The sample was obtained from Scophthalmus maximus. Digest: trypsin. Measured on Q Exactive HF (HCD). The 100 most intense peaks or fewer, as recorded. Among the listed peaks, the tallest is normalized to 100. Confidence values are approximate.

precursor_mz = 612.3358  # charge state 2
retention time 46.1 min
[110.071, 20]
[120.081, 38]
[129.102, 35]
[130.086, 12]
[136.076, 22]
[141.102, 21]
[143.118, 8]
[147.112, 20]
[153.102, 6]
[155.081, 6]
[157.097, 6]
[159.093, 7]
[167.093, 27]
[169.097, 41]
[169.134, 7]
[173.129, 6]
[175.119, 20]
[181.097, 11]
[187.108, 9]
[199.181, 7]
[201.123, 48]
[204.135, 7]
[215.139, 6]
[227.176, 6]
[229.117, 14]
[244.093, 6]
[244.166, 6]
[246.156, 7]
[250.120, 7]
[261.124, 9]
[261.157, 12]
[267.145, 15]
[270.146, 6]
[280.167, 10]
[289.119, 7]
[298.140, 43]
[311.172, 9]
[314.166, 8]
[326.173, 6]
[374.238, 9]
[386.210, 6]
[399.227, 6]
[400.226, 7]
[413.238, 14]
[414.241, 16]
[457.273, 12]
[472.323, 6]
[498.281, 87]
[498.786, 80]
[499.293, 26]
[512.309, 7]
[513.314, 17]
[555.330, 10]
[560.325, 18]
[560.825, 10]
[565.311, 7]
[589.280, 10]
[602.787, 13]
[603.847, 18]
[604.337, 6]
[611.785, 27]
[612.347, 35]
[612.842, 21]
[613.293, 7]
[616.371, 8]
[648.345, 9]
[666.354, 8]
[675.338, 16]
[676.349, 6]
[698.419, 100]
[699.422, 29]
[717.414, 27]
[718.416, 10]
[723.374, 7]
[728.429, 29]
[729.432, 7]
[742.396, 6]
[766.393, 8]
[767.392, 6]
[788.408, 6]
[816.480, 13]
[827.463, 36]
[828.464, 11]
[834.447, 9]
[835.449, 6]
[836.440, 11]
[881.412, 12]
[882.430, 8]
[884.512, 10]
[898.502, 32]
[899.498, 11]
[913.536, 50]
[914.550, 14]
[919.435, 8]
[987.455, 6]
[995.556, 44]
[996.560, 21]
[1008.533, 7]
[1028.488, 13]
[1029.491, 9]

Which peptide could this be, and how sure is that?
DLPAEPELLAR
Est. probability: 99%

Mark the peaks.
175.119 → y1
246.156 → y2
472.323 → y4
698.419 → y6
827.463 → y7
414.241 → y7^2
898.502 → y8
995.556 → y9
498.281 → y9^2
229.117 → b2
326.173 → b3
201.123 → a2
298.140 → int(PAE)
498.786 → y9^2 M+1
699.422 → y6 M+1
828.464 → y7 M+1
899.498 → y8 M+1
996.560 → y9 M+1

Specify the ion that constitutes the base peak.
The signal at m/z 698.419 is annotated y6: the last 6 residues (PELLAR), charge 1+.